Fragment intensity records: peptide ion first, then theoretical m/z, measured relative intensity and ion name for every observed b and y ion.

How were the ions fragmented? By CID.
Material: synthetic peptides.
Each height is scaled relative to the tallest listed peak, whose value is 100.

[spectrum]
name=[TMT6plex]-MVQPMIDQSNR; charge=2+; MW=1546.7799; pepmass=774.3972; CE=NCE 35
# Mass,Abund,Annotation
361.211,25.5,b1
376.194,12.8,y3
432.206,4.3,y7^2
460.279,36.2,b2
504.252,78.7,y4
588.338,70.2,b3
619.279,10.6,y5
685.390,2.1,b4
732.363,14.9,y6
816.431,14.9,b5
863.404,2.1,y7
929.515,23.4,b6
960.457,80.9,y8
1044.542,100.0,b7
1088.515,17.0,y9
1172.600,8.5,b8
1187.584,27.7,y10
1259.633,2.1,b9
1373.675,8.5,b10

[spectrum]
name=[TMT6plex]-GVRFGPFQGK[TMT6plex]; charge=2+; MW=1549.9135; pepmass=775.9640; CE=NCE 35
# Mass,Abund,Annotation
287.192,5.6,b1
376.276,71.9,y1
386.260,5.6,b2
403.242,7.9,y5^2
431.753,4.5,y6^2
433.297,48.3,y2
495.790,7.9,b7^2
505.287,2.2,y7^2
542.361,28.1,b3
559.819,9.0,b8^2
561.356,24.7,y3
583.338,25.9,y8^2
588.330,24.7,b9^2
632.872,24.7,y9^2
689.430,79.8,b4
708.424,39.3,y4
746.451,100.0,b5
805.477,39.3,y5
862.498,58.4,y6
990.572,25.9,b7
1009.567,60.7,y7
1118.631,39.3,b8
1165.668,10.1,y8
1175.652,29.2,b9
1264.736,3.4,y9

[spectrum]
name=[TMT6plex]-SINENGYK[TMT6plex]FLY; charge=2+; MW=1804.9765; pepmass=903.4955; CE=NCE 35
# Mass,Abund,Annotation
317.202,6.0,b1
430.286,8.0,b2
544.329,8.0,b3
673.372,17.0,b4
682.882,43.0,b8^2
756.417,100.0,b9^2
787.415,10.0,b5
799.492,21.0,y4
812.959,97.0,b10^2
844.436,6.0,b6
962.555,5.0,y5
1007.500,10.0,b7
1019.576,13.0,y6
1133.619,17.0,y7
1262.662,6.0,y8
1364.757,2.0,b8
1376.705,16.0,y9
1489.789,7.0,y10

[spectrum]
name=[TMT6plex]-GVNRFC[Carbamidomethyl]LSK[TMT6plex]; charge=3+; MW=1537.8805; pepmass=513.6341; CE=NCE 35
# Mass,Abund,Annotation
188.642,3.0,y1^2
287.192,7.0,b1
288.700,2.0,y3^2
328.706,30.0,b4^2
368.715,2.0,y4^2
376.276,32.0,y1
386.260,18.0,b2
402.240,8.0,b5^2
442.249,3.0,y5^2
463.308,100.0,y2
482.255,16.0,b6^2
500.303,18.0,b3
520.300,4.0,y6^2
538.797,4.0,b7^2
576.392,49.0,y3
577.321,24.0,y7^2
582.313,14.0,b8^2
626.855,9.0,y8^2
656.404,13.0,b4
736.422,24.0,y4
883.491,16.0,y5
1076.587,1.0,b7
1163.619,1.0,b8

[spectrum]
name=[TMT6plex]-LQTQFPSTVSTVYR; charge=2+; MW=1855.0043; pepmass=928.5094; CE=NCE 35
# Mass,Abund,Annotation
338.182,3.0,y2
343.254,20.0,b1
437.251,3.0,y3
471.313,30.0,b2
505.269,1.0,y9^2
538.298,5.0,y4
572.361,17.0,b3
625.330,14.0,y5
693.357,1.0,y12^2
700.419,56.0,b4
724.399,5.0,y6
757.386,2.0,y13^2
825.446,5.0,y7
847.488,82.0,b5
912.479,7.0,y8
944.540,2.0,b6
1009.531,100.0,y9
1031.572,6.0,b7
1132.620,9.0,b8
1156.600,55.0,y10
1231.688,12.0,b9
1284.658,21.0,y11
1318.720,5.0,b10
1385.706,34.0,y12
1419.768,4.0,b11
1513.765,37.0,y13
1518.837,7.0,b12
1681.900,13.0,b13

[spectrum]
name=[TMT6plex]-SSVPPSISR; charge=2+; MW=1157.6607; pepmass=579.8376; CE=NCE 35
# Mass,Abund,Annotation
175.119,6.0,y1
231.637,1.0,y4^2
262.151,2.0,y2
317.202,13.0,b1
375.235,3.0,y3
404.234,36.0,b2
462.267,2.0,y4
503.303,95.0,b3
559.320,17.0,y5
600.355,3.0,b4
656.373,100.0,y6
755.441,15.0,y7
784.440,18.0,b6
842.473,26.0,y8
897.524,14.0,b7
984.556,17.0,b8

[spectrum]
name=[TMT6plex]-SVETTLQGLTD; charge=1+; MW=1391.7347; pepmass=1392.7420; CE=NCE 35
# Mass,Abund,Annotation
416.271,4.0,b2
545.313,22.0,b3
646.341,18.0,y6
747.409,41.0,b5
860.493,49.0,b6
988.551,100.0,b7
1045.573,85.0,b8
1158.657,100.0,b9
1259.704,53.0,b10

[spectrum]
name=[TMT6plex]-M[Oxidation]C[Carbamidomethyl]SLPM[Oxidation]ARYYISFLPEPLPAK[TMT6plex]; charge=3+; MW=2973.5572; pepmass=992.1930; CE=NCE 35
# Mass,Abund,Annotation
376.276,20.0,y1
490.803,20.0,y7^2
544.366,80.0,y3
737.352,10.0,b4
754.502,90.0,y5
824.398,10.0,b11^2
867.914,10.0,b12^2
941.449,60.0,b13^2
980.598,100.0,y7
981.440,40.0,b6
997.991,40.0,b14^2
1046.517,10.0,b15^2
1093.682,10.0,y8
1111.038,60.0,b16^2
1119.613,20.0,y17^2
1216.107,30.0,b18^2
1299.687,10.0,y20^2

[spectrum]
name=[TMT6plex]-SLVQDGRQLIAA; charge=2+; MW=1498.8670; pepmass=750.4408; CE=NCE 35
# Mass,Abund,Annotation
317.202,9.0,b1
430.286,12.0,b2
486.267,1.0,y9^2
493.285,7.0,b7^2
515.319,3.0,y5
529.355,16.0,b3
535.801,2.0,y10^2
557.314,9.0,b8^2
592.343,5.0,y11^2
613.856,53.0,b9^2
657.413,21.0,b4
670.398,99.0,b10^2
671.420,31.0,y6
705.917,100.0,b11^2
728.441,98.0,y7
772.440,73.0,b5
829.462,3.0,b6
843.468,7.0,y8
971.527,9.0,y9
985.563,1.0,b7
1070.595,7.0,y10
1113.621,1.0,b8
1183.679,13.0,y11
1226.705,2.0,b9

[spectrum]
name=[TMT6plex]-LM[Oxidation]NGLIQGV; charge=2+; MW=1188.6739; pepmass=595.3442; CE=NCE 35
# Mass,Abund,Annotation
303.166,40.5,y3
343.254,4.1,b1
416.250,20.3,y4
490.290,6.8,b2
529.334,5.4,y5
604.333,2.7,b3
661.354,2.7,b4
700.399,4.1,y7
774.438,71.6,b5
847.434,2.7,y8
887.522,100.0,b6
1015.581,6.8,b7
1072.602,2.7,b8

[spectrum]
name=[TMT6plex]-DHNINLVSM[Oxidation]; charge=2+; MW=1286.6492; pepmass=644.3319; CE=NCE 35
# Mass,Abund,Annotation
253.085,36.0,y2
345.197,1.0,b1
352.154,11.0,y3
355.195,2.0,b4^2
412.217,22.0,b5^2
465.238,5.0,y4
468.759,82.0,b6^2
482.256,4.0,b2
518.293,39.0,b7^2
561.809,41.0,b8^2
579.281,9.0,y5
596.299,3.0,b3
692.365,1.0,y6
709.383,21.0,b4
806.408,2.0,y7
823.426,13.0,b5
936.510,31.0,b6
943.467,1.0,y8
1035.578,100.0,b7
1122.610,6.0,b8

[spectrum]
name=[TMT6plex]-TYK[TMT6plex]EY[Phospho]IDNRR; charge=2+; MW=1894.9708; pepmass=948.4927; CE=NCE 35
# Mass,Abund,Annotation
331.218,2.0,b1
445.263,40.0,y3
494.281,2.0,b2
560.290,2.0,y4
673.374,1.0,y5
726.365,2.0,b7^2
783.387,8.0,y9^2
851.539,9.0,b3
861.437,22.0,b9^2
916.404,18.0,y6
980.582,19.0,b4
1045.446,3.0,y7
1223.611,3.0,b5
1336.695,4.0,b6
1402.704,2.0,y8
1451.722,100.0,b7
1565.767,7.0,y9
1721.866,10.0,b9

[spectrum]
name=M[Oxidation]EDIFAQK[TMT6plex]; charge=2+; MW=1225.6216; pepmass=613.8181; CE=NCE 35
# Mass,Abund,Annotation
277.085,8.0,b2
361.724,1.0,y4^2
376.276,68.0,y1
392.112,22.0,b3
418.266,3.0,y5^2
475.779,3.0,y6^2
504.334,66.0,y2
505.196,70.0,b4
540.300,5.0,y7^2
575.371,67.0,y3
652.265,30.0,b5
722.440,100.0,y4
723.302,75.0,b6
835.524,12.0,y5
851.360,25.0,b7
950.551,14.0,y6
1079.593,1.0,y7

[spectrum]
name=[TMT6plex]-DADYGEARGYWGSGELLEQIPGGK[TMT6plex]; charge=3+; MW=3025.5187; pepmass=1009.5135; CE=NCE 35
# Mass,Abund,Annotation
345.197,2.1,b1
376.276,10.4,y1
416.234,2.1,b2
433.297,4.2,y2
490.319,6.2,y3
531.261,20.8,b3
554.267,2.1,b8^2
587.371,79.2,y4
694.325,4.2,b4
700.456,14.6,y5
751.346,4.2,b5
757.349,12.5,b11^2
785.860,4.2,b12^2
828.514,10.4,y6
829.376,6.2,b13^2
850.464,6.2,y14^2
857.887,6.2,b14^2
880.389,16.7,b6
922.408,16.7,b15^2
931.996,8.3,y15^2
951.426,8.3,b7
957.557,12.5,y7
960.507,4.2,y16^2
978.950,20.8,b16^2
1035.492,14.6,b17^2
1038.557,2.1,y17^2
1070.641,4.2,y8
1074.076,27.1,y18^2
1100.013,33.3,b18^2
1107.527,4.2,b8
1138.597,2.1,y19^2
1164.548,93.8,b9
1167.108,4.2,y20^2
1183.725,6.2,y9
1220.585,100.0,b20^2
1248.640,47.9,y21^2
1269.111,4.2,b21^2
1297.622,2.1,b22^2
1306.153,4.2,y22^2
1312.767,2.1,y10
1326.132,8.3,b23^2
1341.672,16.7,y23^2
1369.789,2.1,y11
1513.842,4.2,y13
1862.985,4.2,y15